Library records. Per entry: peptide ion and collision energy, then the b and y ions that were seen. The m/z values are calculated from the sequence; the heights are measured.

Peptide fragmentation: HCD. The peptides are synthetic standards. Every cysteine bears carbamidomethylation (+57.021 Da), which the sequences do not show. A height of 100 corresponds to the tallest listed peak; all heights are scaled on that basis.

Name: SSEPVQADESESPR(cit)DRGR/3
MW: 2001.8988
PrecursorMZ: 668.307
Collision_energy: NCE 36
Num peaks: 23
175.071 29 b2
175.119 6 y1
194.624 10 y3 2+
232.140 15 y2
304.114 7 b3
379.207 6 y6 2+
388.242 51 y3
401.167 5 b4
422.723 23 y7 2+
487.244 6 y8 2+
500.235 4 b5
503.268 16 y4
530.760 24 y9 2+
595.281 56 y10 2+
652.795 41 y11 2+
688.313 79 y12 2+
752.343 92 y13 2+
801.877 46 y14 2+
844.438 4 y7
850.403 100 y15 2+
914.925 5 y16 2+
943.400 3 b9
958.441 2 y17 2+

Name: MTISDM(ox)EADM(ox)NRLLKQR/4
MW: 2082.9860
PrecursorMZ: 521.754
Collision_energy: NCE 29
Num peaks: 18
175.119 2 y1
233.095 24 b2
346.180 2 b3
420.900 3 y10 3+
431.272 2 y3
512.926 13 y12 3+
537.814 14 y8 2+
548.238 8 b5
551.268 13 y13 3+
580.279 44 y14 3+
595.327 29 y9 2+
617.973 39 y15 3+
630.846 34 y10 2+
651.656 14 y16 3+
695.367 39 y11 2+
768.885 16 y12 2+
826.398 23 y13 2+
869.914 100 y14 2+

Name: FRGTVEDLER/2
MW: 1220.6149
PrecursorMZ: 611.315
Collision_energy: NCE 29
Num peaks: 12
175.119 41 y1
304.177 13 b2
417.246 81 y3
532.273 14 y4
561.314 2 b5
661.315 7 y5
690.357 15 b6
760.384 4 y6
805.384 100 b7
861.431 4 y7
918.453 61 y8
1047.510 38 b9

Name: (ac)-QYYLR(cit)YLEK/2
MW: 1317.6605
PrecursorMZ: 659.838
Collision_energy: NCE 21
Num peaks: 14
147.113 8 y1
276.155 18 y2
334.140 52 b2
389.239 5 y3
493.271 15 y7 2+
497.203 39 b3
552.303 24 y4
574.803 100 y8 2+
610.287 8 b4
709.388 31 y5
822.472 46 y6
930.436 5 b6
985.535 51 y7
1148.599 83 y8

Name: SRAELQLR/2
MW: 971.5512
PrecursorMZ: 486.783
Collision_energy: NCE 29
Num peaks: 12
175.119 79 y1
244.140 14 b2
288.203 12 y2
416.262 11 y3
443.267 11 y7 2+
444.220 35 b4
529.346 45 y4
557.304 27 b5
658.388 15 y5
685.363 43 b6
729.425 100 y6
798.447 54 b7

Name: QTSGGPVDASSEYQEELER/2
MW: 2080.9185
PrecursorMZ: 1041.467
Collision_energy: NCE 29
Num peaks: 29
175.119 16 y1
230.114 20 b2
304.162 13 y2
317.146 5 b3
374.167 2 b4
417.246 19 y3
431.188 14 b5
546.288 21 y4
627.310 7 b7
675.331 17 y5
742.337 9 b8
803.389 22 y6
813.374 2 b9
826.376 28 y14 2+
854.887 11 y15 2+
883.397 8 y16 2+
926.913 11 y17 2+
966.453 42 y7
977.437 5 y18 2+
1095.495 22 y8
1182.527 54 y9
1269.559 87 y10
1340.596 82 y11
1455.623 100 y12
1554.692 8 y13
1651.745 33 y14
1708.766 9 y15
1765.787 11 y16
1852.820 11 y17

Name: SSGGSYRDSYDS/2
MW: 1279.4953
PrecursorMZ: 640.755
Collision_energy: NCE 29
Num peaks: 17
106.050 21 y1
175.071 62 b2
221.077 53 y2
289.114 8 b4
384.140 5 y3
553.723 5 y10 2+
588.234 21 b11 2+
695.311 6 b7
742.300 6 y6
810.338 9 b8
897.370 28 b9
905.364 25 y7
992.396 23 y8
1049.417 22 y9
1060.433 58 b10
1106.438 100 y10
1175.460 13 b11